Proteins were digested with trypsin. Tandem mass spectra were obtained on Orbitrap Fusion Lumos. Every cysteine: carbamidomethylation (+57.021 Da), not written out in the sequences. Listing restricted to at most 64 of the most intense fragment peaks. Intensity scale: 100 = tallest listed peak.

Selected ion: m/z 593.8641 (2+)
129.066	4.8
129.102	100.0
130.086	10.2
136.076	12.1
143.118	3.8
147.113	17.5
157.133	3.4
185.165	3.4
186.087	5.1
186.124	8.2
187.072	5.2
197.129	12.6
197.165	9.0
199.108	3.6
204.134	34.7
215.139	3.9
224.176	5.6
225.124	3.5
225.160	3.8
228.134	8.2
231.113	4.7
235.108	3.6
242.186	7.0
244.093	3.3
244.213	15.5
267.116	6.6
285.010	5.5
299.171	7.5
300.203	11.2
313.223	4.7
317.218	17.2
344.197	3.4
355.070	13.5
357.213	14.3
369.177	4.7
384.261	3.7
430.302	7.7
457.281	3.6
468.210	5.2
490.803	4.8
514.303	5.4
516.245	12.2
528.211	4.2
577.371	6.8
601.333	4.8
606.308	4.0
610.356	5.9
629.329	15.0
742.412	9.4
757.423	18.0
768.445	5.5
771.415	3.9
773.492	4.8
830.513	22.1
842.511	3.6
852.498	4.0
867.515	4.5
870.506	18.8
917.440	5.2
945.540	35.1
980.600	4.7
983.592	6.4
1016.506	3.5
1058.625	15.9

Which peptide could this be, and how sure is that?
KLN[Deamidated]GPVFIIGK
Match probability: 0.99

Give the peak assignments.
{"y1-H2O+": 129.102, "y1-NH3+": 130.086, "y1+": 147.113, "y2-H2O+": 186.124, "internal-PV": 197.129, "y2+": 204.134, "b2-H2O+": 224.176, "b2-NH3+": 225.160, "b2+": 242.186, "y3+": 317.218, "internal-PVF": 344.197, "b3+": 357.213, "internal-N[Deamidated]GPV": 369.177, "y4+": 430.302, "internal-PVFI": 457.281, "y5+": 577.371, "b6+": 610.356, "b7+": 757.423, "y7+": 773.492, "y8+": 830.513, "a8+": 842.511, "b8-H2O+": 852.498, "b8+": 870.506, "y9+": 945.540, "b9+": 983.592, "y10+": 1058.625}

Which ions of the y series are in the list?
y1, y2, y3, y4, y5, y7, y8, y9 and y10.

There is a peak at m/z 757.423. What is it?
m/z 757.423 is b7+: the first 7 residues (KLNGPVF), charge 1+.

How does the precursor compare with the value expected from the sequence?
With a calculated m/z of 593.8633, the error comes to +1.3 ppm.

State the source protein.
40S ribosomal protein S7 (EHI_067530, C4M9F9), residues 90 to 100.